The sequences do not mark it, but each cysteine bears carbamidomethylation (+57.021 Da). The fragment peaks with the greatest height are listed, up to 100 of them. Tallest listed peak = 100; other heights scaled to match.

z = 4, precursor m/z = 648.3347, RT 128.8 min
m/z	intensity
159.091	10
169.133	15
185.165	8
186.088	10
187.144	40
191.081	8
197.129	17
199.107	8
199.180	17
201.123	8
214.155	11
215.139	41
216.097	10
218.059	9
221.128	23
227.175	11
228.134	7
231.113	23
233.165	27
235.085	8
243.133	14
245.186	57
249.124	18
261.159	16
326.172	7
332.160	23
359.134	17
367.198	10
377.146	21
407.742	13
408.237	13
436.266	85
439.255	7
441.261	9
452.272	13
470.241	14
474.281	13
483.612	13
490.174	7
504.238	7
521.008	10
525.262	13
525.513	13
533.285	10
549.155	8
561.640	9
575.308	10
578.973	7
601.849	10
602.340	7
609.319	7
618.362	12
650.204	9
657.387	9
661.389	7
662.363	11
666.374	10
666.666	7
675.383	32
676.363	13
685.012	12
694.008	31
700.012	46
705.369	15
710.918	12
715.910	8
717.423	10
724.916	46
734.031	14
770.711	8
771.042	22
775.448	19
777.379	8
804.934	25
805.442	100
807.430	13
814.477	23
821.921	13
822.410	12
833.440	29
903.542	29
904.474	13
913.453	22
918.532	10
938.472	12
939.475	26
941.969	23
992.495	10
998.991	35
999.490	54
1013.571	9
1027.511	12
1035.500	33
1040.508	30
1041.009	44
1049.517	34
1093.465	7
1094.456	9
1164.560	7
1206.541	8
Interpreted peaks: y2 +LL 245.19, b4 436.27, b6 +PE 662.36, b7 +L 775.45, b8 +K 903.54, b8++ 452.27, b11++ +PTT 601.85, b12++ +F 675.38, b13++ +V 724.92, b13+++ 483.61, b14++ +C 804.93, b15++ +G 833.44, b16++ +C 913.45, b17++ +G 941.97, b18++ +N 998.99, b19++ +T 1049.52, b19+++ 700.01, y2-H2O 227.18, b12-H2O++ 666.37, b13-H2O++ 715.91, b19-H2O++ 1040.51, b19-NH3++ 1041.01, b21-H2O++ 1164.56, b18++ 13C 999.49
Candidate: KGIHPELKPTTFVCGCGNTFTLL
Chance of being right: 99%
Formula: C116H184N30O33S2
Calculated mass: 2589.3084 Da
Explained intensity: 39%
Cleavages seen: 14 of 22
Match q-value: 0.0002
Protein match: Large ribosomal subunit protein bL31 (rpmE, P58413)
Protein's organism: Aquifex aeolicus
Specificity: one end was not made by the enzyme
Stretches of unproven order: K1-H4, P5-E6, P9-T11, F20-T21

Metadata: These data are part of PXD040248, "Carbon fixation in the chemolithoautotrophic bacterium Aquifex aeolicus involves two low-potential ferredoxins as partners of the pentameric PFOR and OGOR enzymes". The origin of the sample is Aquifex aeolicus. Experimental condition: strain: VF5; material: cells; medium: SME mineral medium with thiosulfate under H2/CO2; time: late exponential phase; extract: total protein extract (5% SDS), S-Trap digestion. Enzyme used for proteolysis: trypsin. Instrument and fragmentation method: Q Exactive, HCD.